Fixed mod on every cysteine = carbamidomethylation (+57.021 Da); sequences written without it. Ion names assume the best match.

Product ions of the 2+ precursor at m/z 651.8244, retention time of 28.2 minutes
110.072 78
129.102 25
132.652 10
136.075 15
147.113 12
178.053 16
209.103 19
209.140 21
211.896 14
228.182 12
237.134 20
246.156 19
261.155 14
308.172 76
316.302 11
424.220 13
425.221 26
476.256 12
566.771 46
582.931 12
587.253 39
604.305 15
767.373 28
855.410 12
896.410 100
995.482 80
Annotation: 246.156 is y2, 476.256 is y4, 604.305 is y5, 767.373 is y6, 896.410 is y7, 995.482 is y8, 566.771 is y9++, 308.172 is b3, 209.103 is int. AH, 209.140 is int. HV-CO, 237.134 is int. HV, 110.072 is immonium H, 136.075 is immonium Y
ID: VAHVEYQTEAR (very high, 99%)
Modified residues: none
Formula: C56H87N17O19
Error: -1.7 ppm
Matched intensity: 71%
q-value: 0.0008
Measured neutral mass: 1301.634 Da

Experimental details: enzyme=trypsin. MS2 spectra: HCD, acquired on Q Exactive.